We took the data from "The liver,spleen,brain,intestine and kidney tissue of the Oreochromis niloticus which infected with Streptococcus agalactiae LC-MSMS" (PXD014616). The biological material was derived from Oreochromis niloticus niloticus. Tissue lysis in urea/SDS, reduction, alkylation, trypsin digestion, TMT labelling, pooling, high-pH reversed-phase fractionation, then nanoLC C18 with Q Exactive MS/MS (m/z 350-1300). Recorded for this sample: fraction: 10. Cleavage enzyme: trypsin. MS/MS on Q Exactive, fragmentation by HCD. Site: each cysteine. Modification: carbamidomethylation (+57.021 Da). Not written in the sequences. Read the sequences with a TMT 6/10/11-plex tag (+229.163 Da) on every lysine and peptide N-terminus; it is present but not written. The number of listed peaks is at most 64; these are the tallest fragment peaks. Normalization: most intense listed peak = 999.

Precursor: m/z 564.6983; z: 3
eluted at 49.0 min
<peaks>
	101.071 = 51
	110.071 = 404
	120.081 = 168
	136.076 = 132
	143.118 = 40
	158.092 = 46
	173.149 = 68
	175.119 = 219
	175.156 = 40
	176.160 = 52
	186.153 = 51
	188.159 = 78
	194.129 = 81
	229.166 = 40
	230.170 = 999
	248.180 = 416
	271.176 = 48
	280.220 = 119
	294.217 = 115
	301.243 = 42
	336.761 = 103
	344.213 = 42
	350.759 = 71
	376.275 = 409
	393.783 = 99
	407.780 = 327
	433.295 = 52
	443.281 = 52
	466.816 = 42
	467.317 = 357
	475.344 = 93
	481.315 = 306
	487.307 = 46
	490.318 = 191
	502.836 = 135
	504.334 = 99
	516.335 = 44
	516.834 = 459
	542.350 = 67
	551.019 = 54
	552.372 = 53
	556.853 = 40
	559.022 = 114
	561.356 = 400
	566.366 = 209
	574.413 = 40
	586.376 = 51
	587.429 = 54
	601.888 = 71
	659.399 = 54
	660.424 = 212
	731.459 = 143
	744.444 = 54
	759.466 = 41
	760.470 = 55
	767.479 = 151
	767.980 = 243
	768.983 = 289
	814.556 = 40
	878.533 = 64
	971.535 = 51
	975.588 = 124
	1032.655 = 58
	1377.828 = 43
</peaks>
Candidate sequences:
#1 KLNFAVANK	almost certain
Modifications: only the fixed ones
Error: +1.7 ppm
Explained intensity: 49%
Bond coverage: 8 of 8
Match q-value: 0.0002
Neutral mass: 1691.073 Da
Annotated peaks:
intact tag: 230.170
b5 2+: 516.834
y1: 376.275
y3: 561.356
b3 2+: 407.780
b4 2+: 481.315
y4: 660.424
b6 2+: 566.366
y2: 490.318
immonium F: 120.081
y5: 731.459
b1 2+: 294.217
prec-NH3 3+: 559.022
b7 2+: 601.888
b2 2+: 350.759
y6: 878.533
b5: 1032.655
b1: 587.429
b3: 814.556